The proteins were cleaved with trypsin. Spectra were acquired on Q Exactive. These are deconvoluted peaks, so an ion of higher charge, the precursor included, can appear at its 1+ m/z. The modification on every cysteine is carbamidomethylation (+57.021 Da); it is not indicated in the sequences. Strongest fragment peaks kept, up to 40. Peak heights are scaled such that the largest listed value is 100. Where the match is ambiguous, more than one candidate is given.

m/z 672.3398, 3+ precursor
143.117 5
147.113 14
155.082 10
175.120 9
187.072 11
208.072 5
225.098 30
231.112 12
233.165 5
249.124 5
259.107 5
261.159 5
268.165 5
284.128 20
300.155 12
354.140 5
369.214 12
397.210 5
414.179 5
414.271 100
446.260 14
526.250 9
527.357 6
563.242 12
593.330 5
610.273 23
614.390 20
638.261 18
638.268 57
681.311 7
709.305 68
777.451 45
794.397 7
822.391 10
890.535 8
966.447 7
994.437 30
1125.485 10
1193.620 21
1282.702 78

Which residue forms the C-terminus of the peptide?
K (lysine).

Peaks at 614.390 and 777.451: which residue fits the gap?
The interval measures 163.061 and matches tyrosine (Y), residue mass 163.063.

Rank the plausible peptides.
1. SHEFHAIN(deam)GMIYSLPGLK (prob. 98%)

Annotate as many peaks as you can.
414.27 = y4+ | 709.31 = b6+ | 638.27 = b5+ | 777.45 = y7+ | 994.44 = b9+ | 225.10 = b2+ | 610.27 = a5+ | 1193.62 = y11+ | 614.39 = y6+ | 147.11 = y1+ | 563.24 = b10++ | 300.16 = internal-AIN(deam) | 1125.49 = b10+ | 822.39 = b7+ | 155.08 = internal-PG | 890.54 = y8+ | 794.40 = a7+ | 681.31 = a6+ | 966.45 = a9+ | 527.36 = y5+ | 354.14 = b3+ | 268.17 = internal-LPG | 414.18 = internal-HEF

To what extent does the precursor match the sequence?
The calculated m/z comes out at 672.3400, for an error of -0.3 ppm.

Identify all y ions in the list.
y1, y4, y5, y6, y7, y8 and y11.

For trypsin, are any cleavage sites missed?
Zero missed sites.

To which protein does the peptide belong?
Coagulation factor V (F5, P12259), residues 1802 to 1819.